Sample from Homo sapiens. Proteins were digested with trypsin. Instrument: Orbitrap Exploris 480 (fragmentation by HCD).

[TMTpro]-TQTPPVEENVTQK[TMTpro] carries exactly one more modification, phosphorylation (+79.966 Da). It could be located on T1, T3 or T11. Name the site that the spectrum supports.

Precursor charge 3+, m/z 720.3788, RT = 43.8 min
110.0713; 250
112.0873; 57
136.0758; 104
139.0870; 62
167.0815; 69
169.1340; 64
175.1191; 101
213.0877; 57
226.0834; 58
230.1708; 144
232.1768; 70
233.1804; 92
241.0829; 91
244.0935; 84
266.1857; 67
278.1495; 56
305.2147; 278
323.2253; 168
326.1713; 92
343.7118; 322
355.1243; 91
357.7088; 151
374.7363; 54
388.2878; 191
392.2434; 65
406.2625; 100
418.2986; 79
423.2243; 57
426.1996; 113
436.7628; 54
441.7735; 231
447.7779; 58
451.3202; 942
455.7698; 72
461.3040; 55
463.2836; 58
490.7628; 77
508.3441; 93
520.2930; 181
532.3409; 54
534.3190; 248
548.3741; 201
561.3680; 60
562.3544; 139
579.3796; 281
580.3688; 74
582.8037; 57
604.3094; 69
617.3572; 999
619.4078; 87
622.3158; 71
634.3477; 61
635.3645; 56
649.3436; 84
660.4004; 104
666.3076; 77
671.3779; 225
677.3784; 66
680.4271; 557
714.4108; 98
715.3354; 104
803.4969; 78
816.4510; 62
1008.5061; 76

Site = T3; peptide = [TMTpro]-TQT[Phospho]PPVEENVTQK[TMTpro]. The ion evidence from b1 at 406.2625 and b2 at 534.3190 matches a modified T3 and not a modification on T1. T3 fits y3 at 680.4271, b3 at 715.3354 and b6 at 1008.5061; the alternative, T11, fails to.

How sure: near certain
Annotation:
  617.3572 b3-H3PO4
  451.3202 y1
  680.4271 y3
  579.3796 y2
  305.2147 whole tag
  534.3190 b2
  562.3544 y2-NH3
  715.3354 b3
  406.2625 b1
  714.4108 b4-H3PO4
  326.1713 internal PVE
  666.3076 internal PPVEEN
  1008.5061 b6
  561.3680 y2-H2O
  423.2243 internal PPVE